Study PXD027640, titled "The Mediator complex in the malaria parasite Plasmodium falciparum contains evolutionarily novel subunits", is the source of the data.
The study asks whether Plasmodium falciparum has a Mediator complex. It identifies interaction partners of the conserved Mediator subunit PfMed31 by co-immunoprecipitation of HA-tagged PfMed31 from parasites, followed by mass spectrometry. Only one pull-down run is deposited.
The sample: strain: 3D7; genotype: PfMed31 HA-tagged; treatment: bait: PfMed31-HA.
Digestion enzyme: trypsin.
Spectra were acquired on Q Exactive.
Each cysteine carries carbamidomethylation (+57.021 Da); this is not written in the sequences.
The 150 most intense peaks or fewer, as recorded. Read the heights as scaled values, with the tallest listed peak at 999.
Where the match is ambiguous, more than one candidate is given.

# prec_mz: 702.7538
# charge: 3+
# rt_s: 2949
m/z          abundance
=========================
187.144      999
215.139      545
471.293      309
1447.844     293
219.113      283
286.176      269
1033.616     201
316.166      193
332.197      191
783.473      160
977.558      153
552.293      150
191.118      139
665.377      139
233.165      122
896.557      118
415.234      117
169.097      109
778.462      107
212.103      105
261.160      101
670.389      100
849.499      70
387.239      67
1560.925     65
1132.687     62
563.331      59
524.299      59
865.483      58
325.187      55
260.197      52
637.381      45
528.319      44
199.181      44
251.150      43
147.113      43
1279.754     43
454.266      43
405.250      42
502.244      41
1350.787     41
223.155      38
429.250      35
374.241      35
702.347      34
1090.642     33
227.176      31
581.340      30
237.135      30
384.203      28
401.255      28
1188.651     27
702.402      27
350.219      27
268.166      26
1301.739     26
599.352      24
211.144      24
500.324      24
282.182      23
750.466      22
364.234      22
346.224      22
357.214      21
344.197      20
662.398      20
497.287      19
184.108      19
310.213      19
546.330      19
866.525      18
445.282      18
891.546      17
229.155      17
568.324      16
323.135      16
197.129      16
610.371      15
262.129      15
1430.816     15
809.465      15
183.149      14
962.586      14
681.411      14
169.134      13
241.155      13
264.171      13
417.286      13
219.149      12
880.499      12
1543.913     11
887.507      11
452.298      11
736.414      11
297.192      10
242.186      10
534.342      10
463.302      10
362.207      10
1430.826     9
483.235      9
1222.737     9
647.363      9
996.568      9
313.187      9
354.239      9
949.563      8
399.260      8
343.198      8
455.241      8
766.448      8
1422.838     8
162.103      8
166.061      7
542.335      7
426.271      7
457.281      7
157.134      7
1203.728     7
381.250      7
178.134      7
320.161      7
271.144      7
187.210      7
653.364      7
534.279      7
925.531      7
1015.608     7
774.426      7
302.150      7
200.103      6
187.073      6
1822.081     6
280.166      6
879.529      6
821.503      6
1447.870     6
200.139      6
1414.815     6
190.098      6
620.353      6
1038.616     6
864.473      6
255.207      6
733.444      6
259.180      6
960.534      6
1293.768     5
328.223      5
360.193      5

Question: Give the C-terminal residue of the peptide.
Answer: Lysine, K.

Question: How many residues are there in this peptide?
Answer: The peptide is 19 residues long.

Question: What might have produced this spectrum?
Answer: TLAFILPAFVHILAQPNLK
Est. probability: 0.99
Other possibilities: n/a

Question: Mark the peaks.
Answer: 147.11: y1; 169.10: int PA; 183.15: int LP-CO; 184.11: int PN-CO; 187.14: a2; 191.12: int AF-CO; 197.13: b2-H2O; 199.18: int IL-CO; 200.10: int AQ; 211.14: int LP; 212.10: int PN; 215.14: b2; 219.11: int AF; 223.16: int HI-CO; 227.18: int IL; 233.17: int FI-CO; 237.14: int VH; 242.19: y2-H2O; 251.15: int HI; 260.20: y2; 261.16: int FI; 268.17: b3-H2O; 282.18: int LPA; 286.18: b3; 313.19: int LAQ; 316.17: int PAF; 325.19: int PNL; 332.20: int LAF; 350.22: int VHI; 357.21: y3-NH3; 364.23: int HIL; 374.24: y3; 384.20: int FVH; 415.23: b4-H2O; 426.27: int ILAQ; 429.25: int LPAF; 445.28: int LAFI; 454.27: y4-NH3; 455.24: int AFVH; 463.30: int VHIL; 471.29: y4; 497.29: int FVHI; 528.32: b5-H2O; 546.33: b5; 552.29: int PAFVH; 599.35: y5; 653.36: y6-NH3; 662.40: b12++; 665.38: int PAFVHI; 670.39: y6; 766.45: y7-NH3; 783.47: y7; 879.53: y8-NH3; 896.56: y8; 1033.62: y9; 1132.69: y10; 1279.75: y11; 1350.79: y12; 1430.82: y13-NH3; 1447.84: y13; 1543.91: y14-NH3; 1560.93: y14

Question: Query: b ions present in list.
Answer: b2, b3, b5 and b12.

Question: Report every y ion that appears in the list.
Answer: y1, y2, y3, y4, y5, y6, y7, y8, y9, y10, y11, y12, y13 and y14.

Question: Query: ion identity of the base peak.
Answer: m/z 187.144 = a2; the first 2 residues (TL), charge 1+, minus CO.

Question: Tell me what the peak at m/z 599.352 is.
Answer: m/z 599.352 = y5; the last 5 residues (QPNLK), charge 1+.